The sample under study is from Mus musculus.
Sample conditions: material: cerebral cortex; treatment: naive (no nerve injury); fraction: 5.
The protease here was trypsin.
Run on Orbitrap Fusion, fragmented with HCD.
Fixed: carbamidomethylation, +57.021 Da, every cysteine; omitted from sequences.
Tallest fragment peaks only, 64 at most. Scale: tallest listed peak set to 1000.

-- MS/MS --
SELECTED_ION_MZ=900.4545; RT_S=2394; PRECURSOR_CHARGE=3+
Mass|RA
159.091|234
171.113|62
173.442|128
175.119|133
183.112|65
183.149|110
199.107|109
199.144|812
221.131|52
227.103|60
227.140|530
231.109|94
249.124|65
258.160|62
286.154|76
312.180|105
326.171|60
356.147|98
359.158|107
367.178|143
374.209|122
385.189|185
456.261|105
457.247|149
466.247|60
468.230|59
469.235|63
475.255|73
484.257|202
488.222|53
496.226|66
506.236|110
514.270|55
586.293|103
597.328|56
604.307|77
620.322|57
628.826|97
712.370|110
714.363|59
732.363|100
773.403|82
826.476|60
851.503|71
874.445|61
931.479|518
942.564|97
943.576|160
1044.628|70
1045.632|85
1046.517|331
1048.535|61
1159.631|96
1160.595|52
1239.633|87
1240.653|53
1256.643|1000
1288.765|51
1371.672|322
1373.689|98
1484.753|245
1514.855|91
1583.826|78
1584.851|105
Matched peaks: Imm-W (159.091); internal PT-CO (171.113); y1 (175.119); internal PT (199.107); a2 (199.144); internal FT-CO (221.131); b2 (227.140); internal FT (249.124); internal WV-CO (258.160); internal WV (286.154); y2 (312.180); internal IDP (326.171); internal TEQ (359.158); internal PTW-H2O (367.178); b3 (374.209); internal PTW (385.189); b4-H2O (457.247); y8 2+ (466.247); b4 (475.255); internal PTWV (484.257); internal WVID (514.270); b5-H2O (586.293); b5 (604.307); y11 2+ (628.826); internal PTWVID (712.370); b6 (732.363); y6 (773.403); y7 (874.445); y8 (931.479); y9 (1046.517); y18 2+ (1048.535); y11-NH3 (1239.633); y11 (1256.643); y12 (1371.672); y13 (1484.753); y14 (1583.826)
Best match: [Delta:H(2)C(2)]-TVFTEQPTWVIDPIDGTTNFVHR
Estimated probability: 0.85
Monoisotopic mass: 2698.3391 Da | Error: +0.9 ppm | Bonds covered: 15 of 22 | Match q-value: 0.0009 | Protein match: Inositol-1-monophosphatase (Impa1, Q924B0) | Residues whose order the peaks leave open: T1-V2, P7-W9, P13-I14, T18-V21